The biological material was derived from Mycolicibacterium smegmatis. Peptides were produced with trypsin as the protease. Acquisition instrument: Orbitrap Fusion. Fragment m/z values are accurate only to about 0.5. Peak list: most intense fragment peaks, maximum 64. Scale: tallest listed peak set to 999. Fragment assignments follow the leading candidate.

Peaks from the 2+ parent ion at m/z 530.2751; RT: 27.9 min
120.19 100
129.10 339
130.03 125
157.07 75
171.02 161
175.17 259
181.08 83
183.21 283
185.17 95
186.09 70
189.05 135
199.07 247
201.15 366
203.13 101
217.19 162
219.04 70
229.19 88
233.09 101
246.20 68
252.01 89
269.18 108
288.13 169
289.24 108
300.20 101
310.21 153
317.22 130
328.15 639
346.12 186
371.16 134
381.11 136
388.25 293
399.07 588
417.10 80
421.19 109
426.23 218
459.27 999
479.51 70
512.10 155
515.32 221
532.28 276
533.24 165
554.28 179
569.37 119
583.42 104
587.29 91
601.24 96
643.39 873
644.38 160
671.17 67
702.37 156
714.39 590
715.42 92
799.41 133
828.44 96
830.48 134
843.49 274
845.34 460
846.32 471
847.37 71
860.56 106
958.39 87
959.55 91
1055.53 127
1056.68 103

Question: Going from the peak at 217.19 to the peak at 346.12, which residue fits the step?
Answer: It works out to 128.93, which fits glutamate (E) (residue mass 129.04).

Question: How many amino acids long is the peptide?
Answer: A total of 11 residues.

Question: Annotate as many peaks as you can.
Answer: {"y1": 175.17, "y2": 246.20, "y3": 317.22, "y4": 388.25, "y5": 459.27, "y7": 643.39, "y8": 714.39, "y9": 843.49, "b2": 217.19, "b3": 346.12, "b4": 417.10, "b6": 601.24, "y1-H2O": 157.07, "y3-NH3": 300.20, "b2-H2O": 199.07, "b3-H2O": 328.15, "b4-H2O": 399.07, "a2": 189.05, "y7 isotope": 644.38, "y8 isotope": 715.42}

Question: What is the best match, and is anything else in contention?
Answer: {"ESEALAAAAAR": "near certain"}

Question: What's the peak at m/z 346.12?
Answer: m/z 346.12 is b3: the first 3 residues (ESE), charge 1+.

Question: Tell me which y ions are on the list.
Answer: y1, y2, y3, y4, y5, y7, y8 and y9.

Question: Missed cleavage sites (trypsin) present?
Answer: Zero.